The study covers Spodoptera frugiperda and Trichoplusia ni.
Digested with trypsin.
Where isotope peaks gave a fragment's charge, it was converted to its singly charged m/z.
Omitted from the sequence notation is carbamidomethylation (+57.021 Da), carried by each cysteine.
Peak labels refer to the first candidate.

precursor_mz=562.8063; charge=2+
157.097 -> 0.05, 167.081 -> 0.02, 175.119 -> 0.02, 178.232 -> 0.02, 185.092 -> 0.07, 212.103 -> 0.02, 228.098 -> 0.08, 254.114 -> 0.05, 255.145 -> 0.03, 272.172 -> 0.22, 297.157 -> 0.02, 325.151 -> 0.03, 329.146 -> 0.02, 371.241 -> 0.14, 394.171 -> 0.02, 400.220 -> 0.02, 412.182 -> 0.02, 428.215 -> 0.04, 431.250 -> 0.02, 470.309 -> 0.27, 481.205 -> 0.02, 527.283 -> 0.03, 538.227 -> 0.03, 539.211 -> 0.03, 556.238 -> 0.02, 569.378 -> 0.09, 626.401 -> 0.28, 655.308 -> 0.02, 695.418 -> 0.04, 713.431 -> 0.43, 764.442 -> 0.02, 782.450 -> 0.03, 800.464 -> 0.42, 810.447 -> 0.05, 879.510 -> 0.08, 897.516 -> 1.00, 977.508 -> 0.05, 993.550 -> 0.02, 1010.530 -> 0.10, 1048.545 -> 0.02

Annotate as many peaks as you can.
{"175.12": "y(1)", "272.17": "y(2)", "371.24": "y(3)", "470.31": "y(4)", "569.38": "y(5)", "626.40": "y(6)", "713.43": "y(7)", "800.46": "y(8)", "897.52": "y(9)", "228.10": "b(2)", "325.15": "b(3)", "412.18": "b(4)", "556.24": "b(6)", "655.31": "b(7)", "255.15": "y(2)-17", "695.42": "y(7)-18", "782.45": "y(8)-18", "879.51": "y(9)-18", "993.55": "y(10)-18", "394.17": "b(4)-18", "481.21": "b(5)-18", "538.23": "b(6)-18", "539.21": "b(6)-17", "297.16": "a(3)", "157.10": "int. GV", "167.08": "int. PS-18", "185.09": "int. PS", "212.10": "int. NP", "329.15": "int. PSSG", "428.22": "int. PSSGV", "527.28": "int. PSSGVV"}

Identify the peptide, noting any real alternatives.
[+42.0106]-ANPSSGVVVPR (very high, 99%)

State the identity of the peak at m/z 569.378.
That peak, m/z 569.378, is y(5): the last 5 residues (VVVPR), charge 1+.

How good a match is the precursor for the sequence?
The calculated value is m/z 562.8066, and the resulting error is -0.5 ppm.

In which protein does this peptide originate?
SFRICE_000923 (LOC118272320, A0A2H1W1K4, Spodoptera frugiperda), residues 2 to 12 (not unique: other genes encoding it, 1).

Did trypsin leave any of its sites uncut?
It has none.